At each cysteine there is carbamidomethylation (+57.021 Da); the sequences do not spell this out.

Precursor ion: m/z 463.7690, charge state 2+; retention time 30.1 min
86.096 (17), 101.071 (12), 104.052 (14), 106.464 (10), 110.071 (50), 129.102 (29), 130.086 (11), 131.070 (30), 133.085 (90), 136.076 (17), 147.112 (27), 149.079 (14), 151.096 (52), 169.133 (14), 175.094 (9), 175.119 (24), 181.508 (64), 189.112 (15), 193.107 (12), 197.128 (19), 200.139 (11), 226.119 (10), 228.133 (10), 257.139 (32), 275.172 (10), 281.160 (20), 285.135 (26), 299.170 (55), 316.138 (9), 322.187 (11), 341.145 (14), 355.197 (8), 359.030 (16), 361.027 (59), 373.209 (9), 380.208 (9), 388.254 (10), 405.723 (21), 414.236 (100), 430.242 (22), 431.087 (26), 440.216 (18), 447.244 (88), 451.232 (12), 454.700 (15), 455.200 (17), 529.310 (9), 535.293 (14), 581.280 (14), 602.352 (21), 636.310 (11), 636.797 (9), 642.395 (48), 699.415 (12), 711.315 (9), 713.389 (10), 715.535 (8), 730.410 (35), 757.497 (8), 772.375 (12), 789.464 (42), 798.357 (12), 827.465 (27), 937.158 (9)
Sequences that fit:
1. VPQDVLQK 0.99
Elemental formula: C41H71N11O13
Monoisotopic mass: 925.5233 Da
Share of listed intensity explained: 27%
Bond coverage: 7 of 7
Organism: Homo sapiens
Measured neutral mass: 925.523 Da
Stretches of unproven order: none
Identified fragments: 147.11 = y1 | 275.17 = y2 | 388.25 = y3 | 602.35 = y5 | 730.41 = y6 | 827.47 = y7 | 414.24 = y7^2+ | 197.13 = b2 | 440.22 = b4 | 129.10 = y1-18 | 130.09 = y1-17 | 713.39 = y6-17 | 405.72 = y7-17^2+ | 169.13 = a2 | 341.15 = internal PQD | 86.10 = imm. L/I | 101.07 = imm. Q

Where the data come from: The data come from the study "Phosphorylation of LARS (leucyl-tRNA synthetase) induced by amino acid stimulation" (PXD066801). Origin (species): Homo sapiens. The study asks which post-translational modifications leucyl-tRNA synthetase (LARS) acquires when cells are stimulated with amino acids, linked to its lysosomal, mTORC1-activating role. FLAG-tagged LARS expressed in HEK293T cells was affinity-purified after 24 h amino acid starvation or after 1 h amino acid restimulation, and the LARS gel band was analysed for phosphorylation. Conditions of this sample: strain: HEK293T; material: cells; genotype: overexpression of FLAG-tagged LARS; extract: anti-FLAG affinity purification, in-gel digest of LARS band. Proteolysis was carried out with trypsin. These spectra were measured on Orbitrap Eclipse.